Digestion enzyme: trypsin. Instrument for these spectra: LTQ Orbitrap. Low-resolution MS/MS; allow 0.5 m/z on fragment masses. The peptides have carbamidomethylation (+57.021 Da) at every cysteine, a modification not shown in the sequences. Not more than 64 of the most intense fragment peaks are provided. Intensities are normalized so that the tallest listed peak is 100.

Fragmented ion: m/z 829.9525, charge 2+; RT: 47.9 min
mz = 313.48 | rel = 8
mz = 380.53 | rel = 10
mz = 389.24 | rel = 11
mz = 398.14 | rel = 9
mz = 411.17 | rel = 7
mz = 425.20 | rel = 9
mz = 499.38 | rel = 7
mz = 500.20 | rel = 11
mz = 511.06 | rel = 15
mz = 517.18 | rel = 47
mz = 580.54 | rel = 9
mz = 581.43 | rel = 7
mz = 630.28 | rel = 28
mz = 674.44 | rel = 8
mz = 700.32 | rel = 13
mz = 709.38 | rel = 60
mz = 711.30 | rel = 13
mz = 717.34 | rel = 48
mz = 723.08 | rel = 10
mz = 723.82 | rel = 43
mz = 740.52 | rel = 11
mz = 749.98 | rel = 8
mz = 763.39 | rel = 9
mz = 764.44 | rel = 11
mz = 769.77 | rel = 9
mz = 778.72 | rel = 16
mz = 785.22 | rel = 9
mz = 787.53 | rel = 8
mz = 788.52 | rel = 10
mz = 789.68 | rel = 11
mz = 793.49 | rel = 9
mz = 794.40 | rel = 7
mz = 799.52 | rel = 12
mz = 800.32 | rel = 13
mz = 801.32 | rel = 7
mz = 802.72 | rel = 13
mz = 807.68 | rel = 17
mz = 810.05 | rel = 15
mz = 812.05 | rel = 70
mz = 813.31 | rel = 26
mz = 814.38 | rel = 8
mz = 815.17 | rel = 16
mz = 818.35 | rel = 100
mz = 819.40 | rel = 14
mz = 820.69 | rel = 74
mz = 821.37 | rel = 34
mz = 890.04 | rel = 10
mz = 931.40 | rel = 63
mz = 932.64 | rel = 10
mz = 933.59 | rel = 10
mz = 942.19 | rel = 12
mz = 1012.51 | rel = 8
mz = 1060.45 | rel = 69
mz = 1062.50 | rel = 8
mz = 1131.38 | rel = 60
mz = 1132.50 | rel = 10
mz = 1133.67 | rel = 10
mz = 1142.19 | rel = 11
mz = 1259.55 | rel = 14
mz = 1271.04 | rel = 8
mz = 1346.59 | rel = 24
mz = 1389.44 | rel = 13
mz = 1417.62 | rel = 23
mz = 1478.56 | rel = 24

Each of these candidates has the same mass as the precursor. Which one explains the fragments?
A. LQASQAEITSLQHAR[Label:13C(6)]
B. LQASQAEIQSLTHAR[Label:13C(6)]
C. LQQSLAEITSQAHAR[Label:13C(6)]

Chosen: A (LQASQAEITSLQHAR[Label:13C(6)]). Series b and y, matched ions: 17 for A, 13 for B and 5 for C.

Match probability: 0.99
Labelled peaks: y3 = 389.24; a5 or y4-NH3 = 500.20; b5-NH3 = 511.06; y4 = 517.18; y5 = 630.28; y13++ = 709.38; b7-NH3 = 711.30; y6 = 717.34; y14-H2O++ = 764.44; y7-H2O = 800.32; a8 = 813.31; y7 = 818.35; y7 iso1 = 819.40; p-H2O++ = 820.69; y8 = 931.40; b10-NH3 = 1012.51; y9 = 1060.45; y10 = 1131.38; y10 iso1 = 1132.50; y11 = 1259.55; y12 = 1346.59; y13 = 1417.62; b14 = 1478.56